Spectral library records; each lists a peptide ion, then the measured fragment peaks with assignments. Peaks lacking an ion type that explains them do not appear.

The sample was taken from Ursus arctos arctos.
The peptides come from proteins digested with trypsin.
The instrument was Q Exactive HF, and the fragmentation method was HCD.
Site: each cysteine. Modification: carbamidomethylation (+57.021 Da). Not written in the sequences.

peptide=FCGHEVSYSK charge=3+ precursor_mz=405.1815
84.081 (I=0.166) = imm K-NH3
102.055 (I=0.045) = imm E
110.072 (I=0.123) = imm H
120.081 (I=1.000) = imm F
129.102 (I=0.165) = y_1-H2O
130.086 (I=0.106) = y_1-NH3
136.076 (I=0.137) = imm Y
147.113 (I=0.106) = y_1
167.093 (I=0.039) = GH-CO internal
195.088 (I=0.064) = GH internal
216.134 (I=0.051) = y_2-H2O
234.145 (I=0.150) = y_2
267.109 (I=0.025) = HE internal
324.130 (I=0.037) = GHE internal
355.119 (I=0.046) = CGH internal
397.207 (I=0.039) = y_3
425.209 (I=0.081) = y_7++
453.719 (I=0.045) = y_8++
474.188 (I=0.028) = a_4
484.162 (I=0.062) = CGHE internal
484.242 (I=0.085) = y_4
502.187 (I=0.029) = b_4
525.224 (I=0.029) = y_9-NH3++
533.735 (I=0.068) = y_9++
631.230 (I=0.024) = b_5
712.352 (I=0.079) = y_6
Match confidence: confident, 99%

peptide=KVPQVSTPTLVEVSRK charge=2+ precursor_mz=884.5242
129.103 (I=0.256) = y_1-H2O
198.124 (I=0.100) = PQ-CO internal
226.119 (I=0.801) = PQ internal
228.171 (I=0.040) = b_2
325.188 (I=0.456) = VPQ internal
390.247 (I=0.041) = y_3
412.221 (I=0.095) = PQVS internal
489.316 (I=0.071) = y_4
513.269 (I=0.081) = PQVST internal
618.360 (I=0.097) = y_5
713.413 (I=0.035) = y_13-H2O++
713.906 (I=0.052) = y_13-NH3++
717.427 (I=0.076) = y_6
722.417 (I=0.053) = y_13++
761.935 (I=0.054) = y_14-H2O++
762.434 (I=0.083) = y_14-NH3++
770.941 (I=1.000) = y_14++
820.477 (I=0.083) = y_15++
820.977 (I=0.094) = y_15++ M+1
1028.614 (I=0.758) = y_9
1129.662 (I=0.188) = y_10
1216.694 (I=0.624) = y_11
1315.763 (I=0.427) = y_12
1443.821 (I=0.061) = y_13
1540.878 (I=0.236) = y_14
Match confidence: confident, 99%

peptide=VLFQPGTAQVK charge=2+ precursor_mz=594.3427
84.045 (I=0.058) = imm Q-NH3
84.081 (I=0.074) = imm K-NH3
86.097 (I=0.238) = imm L/I
101.071 (I=0.100) = imm Q
120.081 (I=0.510) = imm F
129.102 (I=0.060) = y_1-H2O
130.086 (I=0.048) = y_1-NH3
147.113 (I=0.058) = y_1
185.165 (I=0.417) = a_2
213.160 (I=0.403) = b_2
276.134 (I=0.246) = FQ internal
350.703 (I=0.074) = y_7++
360.228 (I=0.061) = b_3
374.240 (I=0.043) = y_3
405.727 (I=0.069) = y_8-H2O++
445.277 (I=0.058) = y_4
455.225 (I=0.135) = PGTAQ internal
554.293 (I=0.126) = PGTAQV internal
603.347 (I=0.081) = y_6
682.389 (I=0.046) = y_7-H2O
700.399 (I=1.000) = y_7
811.432 (I=0.158) = y_8-NH3
975.527 (I=0.108) = y_9
Match confidence: confident, 99%

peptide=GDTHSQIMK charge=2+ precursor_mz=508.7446
74.061 (I=0.285) = imm T
84.081 (I=0.624) = imm K-NH3
86.097 (I=0.482) = imm L/I
104.053 (I=0.722) = imm M
110.072 (I=0.601) = imm H
129.102 (I=0.762) = y_1-H2O
130.086 (I=0.645) = y_1-NH3
145.061 (I=0.104) = a_2
147.113 (I=1.000) = y_1
173.056 (I=0.104) = b_2
216.098 (I=0.192) = SQ internal
239.114 (I=0.235) = TH internal
278.153 (I=0.604) = y_2
329.182 (I=0.153) = SQI internal
363.193 (I=0.107) = y_6-H2O++
372.197 (I=0.547) = y_6++
383.166 (I=0.201) = a_4
391.237 (I=0.141) = y_3
411.161 (I=0.168) = b_4
413.716 (I=0.151) = y_7-H2O++
422.721 (I=0.453) = y_7++
454.205 (I=0.113) = THSQ internal
466.240 (I=0.130) = HSQI internal
498.193 (I=0.140) = b_5
499.740 (I=0.144) = prec-H2O++
606.328 (I=0.709) = y_5
608.244 (I=0.315) = b_6-H2O
626.252 (I=0.604) = b_6
711.340 (I=0.153) = a_7
721.321 (I=0.136) = b_7-H2O
739.337 (I=0.432) = b_7
743.388 (I=0.160) = y_6
Match confidence: confident, 99%